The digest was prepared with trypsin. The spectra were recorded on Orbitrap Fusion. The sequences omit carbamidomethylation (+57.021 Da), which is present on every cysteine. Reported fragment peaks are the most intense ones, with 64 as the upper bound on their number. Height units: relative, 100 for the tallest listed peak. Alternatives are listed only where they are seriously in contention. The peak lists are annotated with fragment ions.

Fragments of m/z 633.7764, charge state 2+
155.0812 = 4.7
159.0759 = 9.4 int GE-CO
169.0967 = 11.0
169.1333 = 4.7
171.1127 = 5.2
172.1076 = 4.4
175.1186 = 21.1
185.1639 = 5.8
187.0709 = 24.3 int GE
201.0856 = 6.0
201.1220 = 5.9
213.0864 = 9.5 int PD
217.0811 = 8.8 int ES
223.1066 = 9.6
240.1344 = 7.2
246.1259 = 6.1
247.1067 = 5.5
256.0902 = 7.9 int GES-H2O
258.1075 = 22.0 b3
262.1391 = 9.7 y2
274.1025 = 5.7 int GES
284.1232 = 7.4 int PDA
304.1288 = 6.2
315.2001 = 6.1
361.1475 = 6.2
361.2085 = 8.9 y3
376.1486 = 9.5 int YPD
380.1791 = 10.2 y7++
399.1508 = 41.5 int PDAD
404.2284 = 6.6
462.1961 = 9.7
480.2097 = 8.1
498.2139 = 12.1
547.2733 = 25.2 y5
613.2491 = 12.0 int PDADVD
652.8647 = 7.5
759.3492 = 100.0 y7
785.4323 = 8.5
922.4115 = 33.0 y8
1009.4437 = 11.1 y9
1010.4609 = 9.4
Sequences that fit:
#1 AGESYPDADVDK: confident
Modifications: none | Elemental formula: C53H79N13O23 | Calculated mass: 1265.5412 Da | Backbone bonds with an ion: 6 of 11 | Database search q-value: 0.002 | Measured neutral mass: 1265.538 Da | Order not shown by the fragments: A1-E3, P6-D7, A8-D9, D11-K12